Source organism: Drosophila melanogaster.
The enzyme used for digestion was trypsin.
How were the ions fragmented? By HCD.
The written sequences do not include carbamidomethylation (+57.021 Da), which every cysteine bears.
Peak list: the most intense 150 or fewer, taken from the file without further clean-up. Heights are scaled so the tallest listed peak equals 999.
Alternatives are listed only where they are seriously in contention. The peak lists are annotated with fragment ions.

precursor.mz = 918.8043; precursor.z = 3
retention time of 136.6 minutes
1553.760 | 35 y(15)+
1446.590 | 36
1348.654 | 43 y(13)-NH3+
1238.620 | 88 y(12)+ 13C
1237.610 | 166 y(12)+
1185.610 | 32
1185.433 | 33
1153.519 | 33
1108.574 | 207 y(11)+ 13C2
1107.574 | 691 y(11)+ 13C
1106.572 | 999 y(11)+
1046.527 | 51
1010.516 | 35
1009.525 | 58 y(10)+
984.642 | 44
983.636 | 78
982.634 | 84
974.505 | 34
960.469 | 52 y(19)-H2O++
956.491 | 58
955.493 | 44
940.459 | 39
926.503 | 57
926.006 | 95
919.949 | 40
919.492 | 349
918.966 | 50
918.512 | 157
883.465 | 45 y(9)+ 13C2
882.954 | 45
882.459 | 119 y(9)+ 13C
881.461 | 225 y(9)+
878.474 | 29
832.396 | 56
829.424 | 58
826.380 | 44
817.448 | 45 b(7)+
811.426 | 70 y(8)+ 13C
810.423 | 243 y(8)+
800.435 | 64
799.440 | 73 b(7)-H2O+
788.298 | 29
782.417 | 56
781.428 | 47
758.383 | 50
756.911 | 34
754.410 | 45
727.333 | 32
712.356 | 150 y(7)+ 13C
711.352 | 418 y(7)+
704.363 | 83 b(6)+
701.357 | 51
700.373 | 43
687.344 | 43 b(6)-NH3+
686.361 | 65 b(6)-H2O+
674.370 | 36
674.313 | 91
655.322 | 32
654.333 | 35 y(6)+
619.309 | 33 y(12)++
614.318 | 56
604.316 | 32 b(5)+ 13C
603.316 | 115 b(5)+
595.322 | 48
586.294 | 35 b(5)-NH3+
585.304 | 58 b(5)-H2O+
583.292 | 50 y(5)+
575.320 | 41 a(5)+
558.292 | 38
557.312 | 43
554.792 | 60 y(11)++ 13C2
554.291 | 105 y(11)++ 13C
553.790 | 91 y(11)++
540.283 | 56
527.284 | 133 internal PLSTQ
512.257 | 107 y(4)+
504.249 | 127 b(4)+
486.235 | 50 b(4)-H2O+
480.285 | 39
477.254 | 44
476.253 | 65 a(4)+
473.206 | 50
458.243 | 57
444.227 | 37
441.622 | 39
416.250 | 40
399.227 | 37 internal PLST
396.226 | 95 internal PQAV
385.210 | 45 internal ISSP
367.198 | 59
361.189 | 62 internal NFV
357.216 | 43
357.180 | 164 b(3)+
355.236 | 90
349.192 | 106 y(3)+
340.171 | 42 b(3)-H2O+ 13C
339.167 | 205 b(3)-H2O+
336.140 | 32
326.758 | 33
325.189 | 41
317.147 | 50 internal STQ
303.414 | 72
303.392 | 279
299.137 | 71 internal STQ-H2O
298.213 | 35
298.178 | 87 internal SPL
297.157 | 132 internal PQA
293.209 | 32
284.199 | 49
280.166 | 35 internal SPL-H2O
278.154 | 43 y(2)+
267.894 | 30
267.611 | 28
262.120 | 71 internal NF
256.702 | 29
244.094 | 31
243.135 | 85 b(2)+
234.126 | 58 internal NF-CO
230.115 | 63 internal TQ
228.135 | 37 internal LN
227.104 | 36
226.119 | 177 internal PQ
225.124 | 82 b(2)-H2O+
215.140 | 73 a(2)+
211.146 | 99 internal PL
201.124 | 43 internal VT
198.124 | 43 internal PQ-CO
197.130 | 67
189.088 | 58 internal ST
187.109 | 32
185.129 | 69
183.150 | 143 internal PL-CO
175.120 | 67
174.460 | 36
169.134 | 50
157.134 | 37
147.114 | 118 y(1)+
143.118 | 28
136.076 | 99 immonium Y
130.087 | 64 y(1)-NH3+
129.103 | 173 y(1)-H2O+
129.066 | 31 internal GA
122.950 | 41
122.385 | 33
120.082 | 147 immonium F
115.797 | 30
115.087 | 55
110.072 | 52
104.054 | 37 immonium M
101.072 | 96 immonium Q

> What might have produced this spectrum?
ELNFVTISSPLSTQMPQAVGAAYAMK
Estimated confidence: 0.99
Also possible: -

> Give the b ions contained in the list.
b2, b3, b4, b5, b6 and b7.

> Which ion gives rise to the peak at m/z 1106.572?
The identity of the m/z 1106.572 peak is y(11)+: the last 11 residues (PQAVGAAYAMK), charge 1+.

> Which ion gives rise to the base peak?
Ion: y(11)+. m/z: 1106.572. Corresponds to the last 11 residues (PQAVGAAYAMK), charge 1+.